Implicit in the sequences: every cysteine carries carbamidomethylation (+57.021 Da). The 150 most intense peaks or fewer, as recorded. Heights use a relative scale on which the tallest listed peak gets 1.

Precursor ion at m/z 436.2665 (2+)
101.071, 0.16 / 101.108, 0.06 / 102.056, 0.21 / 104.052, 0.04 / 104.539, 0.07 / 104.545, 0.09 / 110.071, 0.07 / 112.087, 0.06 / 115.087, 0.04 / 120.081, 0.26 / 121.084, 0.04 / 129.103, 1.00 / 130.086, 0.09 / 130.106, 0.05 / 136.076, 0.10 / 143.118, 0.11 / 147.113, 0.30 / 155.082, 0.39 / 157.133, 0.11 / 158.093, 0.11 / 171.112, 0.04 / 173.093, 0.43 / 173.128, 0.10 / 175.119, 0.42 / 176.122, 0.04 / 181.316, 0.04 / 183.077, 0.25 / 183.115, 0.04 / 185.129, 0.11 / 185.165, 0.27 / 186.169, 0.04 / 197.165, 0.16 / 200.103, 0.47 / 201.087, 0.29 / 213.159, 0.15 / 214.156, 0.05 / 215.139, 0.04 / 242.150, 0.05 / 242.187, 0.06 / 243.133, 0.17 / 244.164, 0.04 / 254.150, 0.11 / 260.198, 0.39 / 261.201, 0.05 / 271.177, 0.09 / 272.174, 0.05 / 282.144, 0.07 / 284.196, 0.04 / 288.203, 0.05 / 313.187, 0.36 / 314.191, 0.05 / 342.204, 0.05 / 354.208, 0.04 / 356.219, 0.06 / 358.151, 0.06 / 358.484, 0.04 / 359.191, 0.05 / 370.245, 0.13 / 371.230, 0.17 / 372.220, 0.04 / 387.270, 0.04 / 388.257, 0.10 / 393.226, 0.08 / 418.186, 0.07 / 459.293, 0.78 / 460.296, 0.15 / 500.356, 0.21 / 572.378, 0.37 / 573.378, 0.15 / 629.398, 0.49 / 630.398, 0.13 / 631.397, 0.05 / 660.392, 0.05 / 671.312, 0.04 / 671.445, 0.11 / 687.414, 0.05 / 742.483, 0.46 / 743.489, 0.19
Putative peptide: EAVIAQLK - 99%
PTMs: none
Formula: C39H70N10O12
Calculated mass: 870.5175 Da
Bond coverage: 7 of 7
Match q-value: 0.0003
Protein: DegT/DnrJ/EryC1/StrS aminotransferase family protein (L490_5011, A0ABR4RGA7)
Protein positions: 293-300
Measured neutral mass: 870.518 Da
Ions assigned: immonium Q at 101.07, immonium K at 101.11, a1 at 102.06, y1-H2O at 129.10, y1-NH3 at 130.09, y1-H2O+i at 130.11, y1 at 147.11, a2 at 173.09, b2-H2O at 183.08, b2 at 201.09, y2-H2O at 242.19, y2 at 260.20, y2+i at 261.20, b3-H2O at 282.14, internal AVI at 284.20, internal IAQ at 313.19, internal IAQ+i at 314.19, y3-H2O at 370.25, y3-NH3 at 371.23, y3 at 388.26, y4 at 459.29, y4+i at 460.30, y5 at 572.38, y5+i at 573.38, y6 at 671.45, y7 at 742.48, y7+i at 743.49

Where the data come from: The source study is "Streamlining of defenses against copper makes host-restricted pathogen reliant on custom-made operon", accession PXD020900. The sample analysed here came from Bordetella bronchiseptica. Conditions of this sample: material: cells; medium: Stainer-Scholte medium. Digest: trypsin. Analysis was carried out on Q Exactive.